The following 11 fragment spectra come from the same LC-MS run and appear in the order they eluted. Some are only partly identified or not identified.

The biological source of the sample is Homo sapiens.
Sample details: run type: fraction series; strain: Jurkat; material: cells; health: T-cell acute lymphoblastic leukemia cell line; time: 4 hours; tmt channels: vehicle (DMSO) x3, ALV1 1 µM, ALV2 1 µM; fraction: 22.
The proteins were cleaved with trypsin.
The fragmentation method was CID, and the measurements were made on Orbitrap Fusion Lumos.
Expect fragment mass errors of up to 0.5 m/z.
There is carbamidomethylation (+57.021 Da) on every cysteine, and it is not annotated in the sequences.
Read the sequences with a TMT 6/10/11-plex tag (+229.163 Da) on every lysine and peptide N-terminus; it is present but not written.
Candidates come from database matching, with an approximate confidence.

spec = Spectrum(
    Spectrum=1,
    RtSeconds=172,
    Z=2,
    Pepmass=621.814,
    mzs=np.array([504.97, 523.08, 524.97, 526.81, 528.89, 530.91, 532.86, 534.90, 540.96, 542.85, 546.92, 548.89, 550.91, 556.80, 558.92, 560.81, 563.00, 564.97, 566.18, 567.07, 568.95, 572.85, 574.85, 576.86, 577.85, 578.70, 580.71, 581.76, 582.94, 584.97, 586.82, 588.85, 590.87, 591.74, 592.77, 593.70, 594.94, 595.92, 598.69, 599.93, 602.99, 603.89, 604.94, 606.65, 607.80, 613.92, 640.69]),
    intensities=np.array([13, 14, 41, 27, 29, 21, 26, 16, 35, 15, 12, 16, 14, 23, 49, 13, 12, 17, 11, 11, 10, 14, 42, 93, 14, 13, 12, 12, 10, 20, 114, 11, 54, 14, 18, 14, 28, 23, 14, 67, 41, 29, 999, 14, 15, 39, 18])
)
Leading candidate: none found

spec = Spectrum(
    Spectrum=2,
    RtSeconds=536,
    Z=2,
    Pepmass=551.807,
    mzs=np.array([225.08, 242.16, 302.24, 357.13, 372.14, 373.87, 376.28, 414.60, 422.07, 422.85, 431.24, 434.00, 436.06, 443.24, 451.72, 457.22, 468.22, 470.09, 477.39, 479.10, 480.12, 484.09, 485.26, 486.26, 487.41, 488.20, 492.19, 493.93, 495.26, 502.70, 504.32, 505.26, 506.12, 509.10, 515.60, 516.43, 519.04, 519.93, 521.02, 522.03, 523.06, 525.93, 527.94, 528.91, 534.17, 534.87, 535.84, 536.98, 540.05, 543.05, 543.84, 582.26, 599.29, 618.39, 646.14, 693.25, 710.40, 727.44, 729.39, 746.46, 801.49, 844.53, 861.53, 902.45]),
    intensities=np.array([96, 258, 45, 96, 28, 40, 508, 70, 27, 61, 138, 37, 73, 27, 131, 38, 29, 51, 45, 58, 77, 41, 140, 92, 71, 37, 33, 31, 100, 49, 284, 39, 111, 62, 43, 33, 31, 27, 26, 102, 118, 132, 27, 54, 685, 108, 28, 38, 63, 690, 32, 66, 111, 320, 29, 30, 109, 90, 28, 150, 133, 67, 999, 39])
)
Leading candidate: PSSDLQAR
Reliability: long shot
Ions assigned: 357.13 = y3-NH3, 543.05 = parent-H2O^2, 729.39 = b5

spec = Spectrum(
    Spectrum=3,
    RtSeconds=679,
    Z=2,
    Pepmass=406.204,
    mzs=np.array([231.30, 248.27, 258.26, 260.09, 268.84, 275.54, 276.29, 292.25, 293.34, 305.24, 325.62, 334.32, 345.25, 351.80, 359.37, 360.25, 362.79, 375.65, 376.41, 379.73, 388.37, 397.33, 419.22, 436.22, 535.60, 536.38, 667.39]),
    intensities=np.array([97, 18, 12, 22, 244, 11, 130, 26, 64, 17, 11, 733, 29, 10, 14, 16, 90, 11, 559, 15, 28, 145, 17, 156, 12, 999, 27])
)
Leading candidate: not identified

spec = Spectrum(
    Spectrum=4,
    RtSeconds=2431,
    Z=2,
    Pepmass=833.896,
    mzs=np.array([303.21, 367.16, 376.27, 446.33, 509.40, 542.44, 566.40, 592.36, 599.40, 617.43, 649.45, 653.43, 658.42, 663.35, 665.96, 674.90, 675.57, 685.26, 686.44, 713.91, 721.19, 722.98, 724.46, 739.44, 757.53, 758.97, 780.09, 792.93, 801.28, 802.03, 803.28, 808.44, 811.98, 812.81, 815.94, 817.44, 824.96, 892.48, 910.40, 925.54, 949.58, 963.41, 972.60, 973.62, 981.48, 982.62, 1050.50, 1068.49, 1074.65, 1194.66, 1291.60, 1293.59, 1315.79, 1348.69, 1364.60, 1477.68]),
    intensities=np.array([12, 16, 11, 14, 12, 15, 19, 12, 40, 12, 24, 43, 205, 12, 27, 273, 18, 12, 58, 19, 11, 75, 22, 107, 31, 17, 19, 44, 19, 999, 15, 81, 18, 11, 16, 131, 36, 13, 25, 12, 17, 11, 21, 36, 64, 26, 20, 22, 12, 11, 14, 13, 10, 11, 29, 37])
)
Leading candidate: not identified

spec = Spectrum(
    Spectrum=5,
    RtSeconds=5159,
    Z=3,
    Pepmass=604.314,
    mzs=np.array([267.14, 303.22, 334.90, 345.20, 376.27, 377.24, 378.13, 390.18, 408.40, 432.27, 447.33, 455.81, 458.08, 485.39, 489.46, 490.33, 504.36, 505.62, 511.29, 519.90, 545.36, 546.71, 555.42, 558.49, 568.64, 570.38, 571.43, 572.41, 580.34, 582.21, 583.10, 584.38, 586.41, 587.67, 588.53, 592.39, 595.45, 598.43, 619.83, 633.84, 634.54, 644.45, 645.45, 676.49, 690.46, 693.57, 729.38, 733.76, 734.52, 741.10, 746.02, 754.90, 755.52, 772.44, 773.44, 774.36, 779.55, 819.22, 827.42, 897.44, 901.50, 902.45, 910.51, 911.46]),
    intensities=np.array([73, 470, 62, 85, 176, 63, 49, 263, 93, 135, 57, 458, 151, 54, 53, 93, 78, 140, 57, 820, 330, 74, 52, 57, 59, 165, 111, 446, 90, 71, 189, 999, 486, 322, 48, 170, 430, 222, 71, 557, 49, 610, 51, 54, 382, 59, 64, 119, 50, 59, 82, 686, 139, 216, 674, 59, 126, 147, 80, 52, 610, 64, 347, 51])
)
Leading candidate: DLQWEHEVLEQR
Reliability: near certain
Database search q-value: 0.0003
Protein's organism: Homo sapiens
Order taken from the database: L2-Q3
Ions assigned: 303.22 = y2, 345.20 = b1, 432.27 = y3, 455.81 = y7^2, 519.90 = b6^2, 545.36 = y4, 584.38 = b7^2, 586.41 = b3, 598.43 = parent-H2O^3, 633.84 = b8^2, 644.45 = y5, 645.45 = y5 M+1, 690.46 = b9^2, 733.76 = y11^2, 746.02 = b10-H2O^2, 754.90 = b10^2, 772.44 = b4, 773.44 = y6, 774.36 = y6 M+1, 819.22 = b11^2, 901.50 = b5, 902.45 = b5 M+1, 910.51 = y7, 911.46 = y7 M+1

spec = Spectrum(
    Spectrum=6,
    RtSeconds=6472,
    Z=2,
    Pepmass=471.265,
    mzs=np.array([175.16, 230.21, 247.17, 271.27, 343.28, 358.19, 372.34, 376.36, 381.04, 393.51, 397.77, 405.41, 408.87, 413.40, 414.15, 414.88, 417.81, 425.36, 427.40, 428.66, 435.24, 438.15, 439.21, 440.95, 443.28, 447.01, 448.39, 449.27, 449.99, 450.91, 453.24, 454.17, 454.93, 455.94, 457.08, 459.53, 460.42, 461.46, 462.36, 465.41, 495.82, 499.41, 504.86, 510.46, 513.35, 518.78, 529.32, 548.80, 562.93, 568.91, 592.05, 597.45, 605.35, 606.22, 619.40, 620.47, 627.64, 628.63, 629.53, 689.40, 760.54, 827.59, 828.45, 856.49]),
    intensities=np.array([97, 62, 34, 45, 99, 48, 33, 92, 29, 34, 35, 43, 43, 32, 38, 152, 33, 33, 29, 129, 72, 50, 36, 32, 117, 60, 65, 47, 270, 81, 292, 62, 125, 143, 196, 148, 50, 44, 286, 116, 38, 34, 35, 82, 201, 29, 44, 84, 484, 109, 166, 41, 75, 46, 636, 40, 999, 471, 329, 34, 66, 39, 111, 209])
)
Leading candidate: no confident match

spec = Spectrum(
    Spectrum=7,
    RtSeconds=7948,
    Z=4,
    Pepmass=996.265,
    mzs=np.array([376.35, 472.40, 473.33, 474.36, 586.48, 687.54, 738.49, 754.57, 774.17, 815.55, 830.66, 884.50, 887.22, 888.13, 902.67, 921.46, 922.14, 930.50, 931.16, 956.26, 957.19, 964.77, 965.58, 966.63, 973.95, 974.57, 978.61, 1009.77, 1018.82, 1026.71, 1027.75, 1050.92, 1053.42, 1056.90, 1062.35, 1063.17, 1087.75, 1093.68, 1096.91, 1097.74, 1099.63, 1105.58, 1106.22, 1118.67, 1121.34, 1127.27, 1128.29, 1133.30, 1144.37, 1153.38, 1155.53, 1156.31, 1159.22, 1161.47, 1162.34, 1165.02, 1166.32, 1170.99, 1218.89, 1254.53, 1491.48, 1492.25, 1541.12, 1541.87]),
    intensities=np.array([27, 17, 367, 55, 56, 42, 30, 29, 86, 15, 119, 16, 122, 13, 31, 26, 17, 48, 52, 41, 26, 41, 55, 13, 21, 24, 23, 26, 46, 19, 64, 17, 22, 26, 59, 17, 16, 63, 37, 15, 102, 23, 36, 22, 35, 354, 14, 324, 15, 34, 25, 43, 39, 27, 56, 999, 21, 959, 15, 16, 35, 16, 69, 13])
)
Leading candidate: DHSSSIGCLSSDAIISSPENTHAANSIVSQTIPK
Reliability: very likely
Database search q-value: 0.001
Protein's organism: Homo sapiens
Order taken from the database: D1-D12, P18-I27, S29-Q30
Ions assigned: 376.35 = y1, 473.33 = y2, 474.36 = y2 M+1, 586.48 = y3, 687.54 = y4, 738.49 = b12^2, 774.17 = b13^2, 830.66 = b14^2, 887.22 = b15^2, 902.67 = y6, 930.50 = b16^2, 973.95 = b17^2, 1018.82 = y17^2, 1062.35 = y18^2, 1099.63 = b30^3, 1105.58 = y19^2, 1133.30 = b31^3, 1162.34 = y20^2, 1170.99 = b32^3, 1491.48 = b27^2, 1541.12 = b28^2

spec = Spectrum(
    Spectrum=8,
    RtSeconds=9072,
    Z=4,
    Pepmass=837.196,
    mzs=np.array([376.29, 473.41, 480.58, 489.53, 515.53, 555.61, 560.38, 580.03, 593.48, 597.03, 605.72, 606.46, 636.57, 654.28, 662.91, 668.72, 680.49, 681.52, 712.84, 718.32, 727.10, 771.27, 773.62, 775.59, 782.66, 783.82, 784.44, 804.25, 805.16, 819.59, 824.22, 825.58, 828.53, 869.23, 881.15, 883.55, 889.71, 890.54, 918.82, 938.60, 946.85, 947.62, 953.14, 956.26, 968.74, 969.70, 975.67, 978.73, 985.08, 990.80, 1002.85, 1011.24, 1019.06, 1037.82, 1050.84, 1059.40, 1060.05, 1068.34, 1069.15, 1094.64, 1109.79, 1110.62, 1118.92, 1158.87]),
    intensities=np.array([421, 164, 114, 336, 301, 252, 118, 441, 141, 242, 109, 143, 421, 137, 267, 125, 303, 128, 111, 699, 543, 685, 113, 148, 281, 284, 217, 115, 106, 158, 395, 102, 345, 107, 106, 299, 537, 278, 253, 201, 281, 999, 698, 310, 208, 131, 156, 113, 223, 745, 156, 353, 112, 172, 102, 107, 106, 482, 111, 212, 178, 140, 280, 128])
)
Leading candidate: not identified

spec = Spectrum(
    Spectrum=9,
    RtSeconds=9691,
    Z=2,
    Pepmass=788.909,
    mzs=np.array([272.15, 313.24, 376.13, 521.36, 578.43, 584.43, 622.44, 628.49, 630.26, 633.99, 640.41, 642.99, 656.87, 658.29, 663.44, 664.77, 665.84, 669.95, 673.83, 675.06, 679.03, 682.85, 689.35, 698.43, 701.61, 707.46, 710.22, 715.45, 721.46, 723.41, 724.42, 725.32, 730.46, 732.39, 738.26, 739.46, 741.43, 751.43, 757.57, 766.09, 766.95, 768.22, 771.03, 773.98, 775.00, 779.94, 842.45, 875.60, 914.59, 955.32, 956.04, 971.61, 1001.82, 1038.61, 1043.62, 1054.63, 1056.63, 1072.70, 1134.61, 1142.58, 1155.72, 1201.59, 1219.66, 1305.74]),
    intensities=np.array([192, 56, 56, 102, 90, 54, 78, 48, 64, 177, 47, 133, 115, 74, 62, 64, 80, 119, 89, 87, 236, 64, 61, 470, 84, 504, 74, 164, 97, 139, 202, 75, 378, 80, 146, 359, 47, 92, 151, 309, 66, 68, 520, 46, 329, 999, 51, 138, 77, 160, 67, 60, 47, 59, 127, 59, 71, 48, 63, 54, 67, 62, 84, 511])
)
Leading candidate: unidentified

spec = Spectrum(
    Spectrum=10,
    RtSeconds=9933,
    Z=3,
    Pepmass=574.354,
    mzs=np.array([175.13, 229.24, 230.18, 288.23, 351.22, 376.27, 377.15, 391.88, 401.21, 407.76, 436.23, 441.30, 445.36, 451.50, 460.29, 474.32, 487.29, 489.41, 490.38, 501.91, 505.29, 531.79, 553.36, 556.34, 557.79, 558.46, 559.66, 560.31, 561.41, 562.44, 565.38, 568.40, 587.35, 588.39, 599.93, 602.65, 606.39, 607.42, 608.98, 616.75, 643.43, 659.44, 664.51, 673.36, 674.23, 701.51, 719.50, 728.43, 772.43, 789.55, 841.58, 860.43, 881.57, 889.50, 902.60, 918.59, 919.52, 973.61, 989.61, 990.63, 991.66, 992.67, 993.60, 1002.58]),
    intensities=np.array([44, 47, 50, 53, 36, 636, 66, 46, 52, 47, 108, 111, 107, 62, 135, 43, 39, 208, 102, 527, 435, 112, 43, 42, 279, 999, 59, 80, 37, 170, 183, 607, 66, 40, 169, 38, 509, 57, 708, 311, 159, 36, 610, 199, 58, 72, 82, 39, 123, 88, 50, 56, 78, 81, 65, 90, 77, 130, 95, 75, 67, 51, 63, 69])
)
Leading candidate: SISITSALLTEK
Reliability: near certain
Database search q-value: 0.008
Protein's organism: Homo sapiens
Order taken from the database: S1-A7
Ions assigned: 376.27 = y1, 377.15 = y1 M+1, 436.23 = b7-H2O^2, 445.36 = b7^2, 489.41 = a3, 501.91 = b8^2, 505.29 = y2, 558.46 = b9^2, 568.40 = parent-H2O^3, 599.93 = b10-H2O^2, 606.39 = y3, 607.42 = y3 M+1, 608.98 = b10^2, 664.51 = b11-H2O^2, 673.36 = b11^2, 701.51 = y4-H2O, 719.50 = y4, 889.50 = b7, 973.61 = y7-NH3, 1002.58 = b8

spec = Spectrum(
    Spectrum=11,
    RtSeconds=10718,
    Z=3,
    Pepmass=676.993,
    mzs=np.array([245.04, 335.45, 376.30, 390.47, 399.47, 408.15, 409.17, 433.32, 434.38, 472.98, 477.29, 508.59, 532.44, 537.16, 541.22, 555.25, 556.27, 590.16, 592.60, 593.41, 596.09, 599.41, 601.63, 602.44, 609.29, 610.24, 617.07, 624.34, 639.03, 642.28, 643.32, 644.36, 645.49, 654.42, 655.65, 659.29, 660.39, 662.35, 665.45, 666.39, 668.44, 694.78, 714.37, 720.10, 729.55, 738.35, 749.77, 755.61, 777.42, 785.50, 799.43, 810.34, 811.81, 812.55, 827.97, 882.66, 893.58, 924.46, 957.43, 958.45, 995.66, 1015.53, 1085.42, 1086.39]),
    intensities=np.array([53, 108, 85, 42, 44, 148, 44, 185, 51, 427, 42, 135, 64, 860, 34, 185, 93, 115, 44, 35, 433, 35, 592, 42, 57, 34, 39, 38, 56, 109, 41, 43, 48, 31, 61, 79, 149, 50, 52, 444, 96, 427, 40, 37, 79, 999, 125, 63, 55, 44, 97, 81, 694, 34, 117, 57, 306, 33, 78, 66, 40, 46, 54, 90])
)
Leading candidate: no reliable match